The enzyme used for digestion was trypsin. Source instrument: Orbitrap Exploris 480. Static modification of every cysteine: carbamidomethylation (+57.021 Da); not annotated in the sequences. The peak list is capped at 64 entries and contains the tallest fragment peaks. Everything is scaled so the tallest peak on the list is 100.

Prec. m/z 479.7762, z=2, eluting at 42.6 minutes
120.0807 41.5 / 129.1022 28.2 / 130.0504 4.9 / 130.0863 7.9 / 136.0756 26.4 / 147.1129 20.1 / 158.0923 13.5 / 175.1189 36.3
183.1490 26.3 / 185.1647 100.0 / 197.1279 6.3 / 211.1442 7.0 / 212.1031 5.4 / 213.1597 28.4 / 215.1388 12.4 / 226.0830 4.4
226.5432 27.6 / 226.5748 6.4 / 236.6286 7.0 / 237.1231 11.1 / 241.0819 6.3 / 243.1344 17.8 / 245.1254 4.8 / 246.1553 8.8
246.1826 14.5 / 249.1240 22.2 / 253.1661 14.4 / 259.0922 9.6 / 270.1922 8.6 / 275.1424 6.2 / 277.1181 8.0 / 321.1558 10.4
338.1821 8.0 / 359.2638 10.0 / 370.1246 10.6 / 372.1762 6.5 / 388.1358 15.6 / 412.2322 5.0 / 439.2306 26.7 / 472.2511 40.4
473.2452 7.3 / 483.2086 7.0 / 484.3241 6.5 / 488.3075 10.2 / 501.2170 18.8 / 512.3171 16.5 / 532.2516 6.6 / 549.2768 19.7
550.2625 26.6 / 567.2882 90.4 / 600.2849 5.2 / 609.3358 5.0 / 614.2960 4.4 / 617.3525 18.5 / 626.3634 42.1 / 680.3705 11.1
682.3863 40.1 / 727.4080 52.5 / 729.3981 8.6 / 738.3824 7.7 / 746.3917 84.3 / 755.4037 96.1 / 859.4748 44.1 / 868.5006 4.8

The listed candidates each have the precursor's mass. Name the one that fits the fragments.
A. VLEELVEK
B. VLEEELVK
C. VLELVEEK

(B)
b and y ions matched to peaks: 6 for A, 9 for B and 5 for C.

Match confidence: 99%
Fragment annotation:
129.10	y1-H2O
130.09	y1-NH3
147.11	y1
185.16	a2
213.16	b2
246.18	y2
359.26	y3
370.12	internal EEE-H2O
372.18	internal LEE
388.14	internal EEE
488.31	y4
501.22	internal LEEE
600.28	b5
617.35	y5
746.39	y6
859.47	y7